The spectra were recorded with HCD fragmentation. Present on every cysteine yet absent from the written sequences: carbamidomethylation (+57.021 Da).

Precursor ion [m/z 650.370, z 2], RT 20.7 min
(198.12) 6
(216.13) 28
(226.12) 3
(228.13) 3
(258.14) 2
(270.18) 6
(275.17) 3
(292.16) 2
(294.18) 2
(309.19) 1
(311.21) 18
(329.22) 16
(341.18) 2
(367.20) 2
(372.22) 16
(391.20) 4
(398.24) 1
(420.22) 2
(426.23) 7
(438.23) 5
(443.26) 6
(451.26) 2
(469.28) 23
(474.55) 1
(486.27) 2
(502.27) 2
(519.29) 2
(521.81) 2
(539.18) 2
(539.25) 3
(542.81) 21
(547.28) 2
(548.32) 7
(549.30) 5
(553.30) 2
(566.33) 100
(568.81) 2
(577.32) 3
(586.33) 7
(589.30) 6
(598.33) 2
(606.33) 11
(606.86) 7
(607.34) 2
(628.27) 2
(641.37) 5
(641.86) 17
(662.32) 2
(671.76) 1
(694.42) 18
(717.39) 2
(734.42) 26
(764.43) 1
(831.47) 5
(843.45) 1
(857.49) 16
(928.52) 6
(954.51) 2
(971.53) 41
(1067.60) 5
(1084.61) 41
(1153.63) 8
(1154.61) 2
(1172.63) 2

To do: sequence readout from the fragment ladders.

The precursor appears at m/z 650.370 with charge 2+; its neutral mass is 1298.725 Da.

y ions: C-terminus first, starting mass water plus a proton (19.018):
y2 275.17: +256.15 = a gap, perhaps K + Q
y3 372.22: +97.05 = P
y4 469.28: +97.06 = P
y5 566.33: +97.05 = P
y6 694.42: +128.09 = K
y7 857.49: +163.07 = Y
y8 971.53: +114.04 = N
y9 1084.61: +113.08 = L/I
What is left from the last y ion to MH+: 215.12 = a gap, perhaps K + S

For the b series, read from the N-terminus and start from a proton (1.007):
b2 216.13: +215.12 = a gap, perhaps K + S
b3 329.22: +113.09 = L/I
b4 443.26: +114.04 = N
b5 606.33: +163.07 = Y
b6 734.42: +128.09 = K
b7 831.47: +97.05 = P
b8 928.52: +97.05 = P
b10 1153.63: +225.11 = a gap, perhaps P + Q
Taking water and the last b ion from MH+ leaves 128.09 = K

The complement of y 275.17 lies 128.06 from b 1153.63: Q

Result: [215.12 Da]LNYKPPPQK, incomplete where a mass is shown. I and L are not distinguished.

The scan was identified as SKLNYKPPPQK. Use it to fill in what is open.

215.12 = SK (calculated 215.127)
Calculated mass 1298.735 Da; observed 1298.725 Da.

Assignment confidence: high, 90%
Annotated peaks: 198.12 = b2-H2O, 216.13 = b2, 226.12 = int(PQ), 228.13 = int(LN), 258.14 = y2-NH3, 275.17 = y2, 292.16 = int(YK), 311.21 = b3-H2O, 329.22 = b3, 372.22 = y3, 391.20 = int(LNY), 420.22 = int(PPPQ), 426.23 = b4-NH3, 443.26 = b4, 451.26 = y4-H2O, 469.28 = y4, 486.27 = y8 2+, 542.81 = y9 2+, 549.30 = y5-NH3, 566.33 = y5, 568.81 = b10-NH3 2+, 577.32 = b10 2+, 589.30 = b5-NH3, 606.33 = b5, 606.86 = y10 2+, 641.37 = parent-H2O 2+, 641.86 = parent-NH3 2+, 694.42 = y6, 717.39 = b6-NH3, 734.42 = b6, 831.47 = b7, 857.49 = y7, 928.52 = b8, 954.51 = y8-NH3, 971.53 = y8, 1084.61 = y9, 1153.63 = b10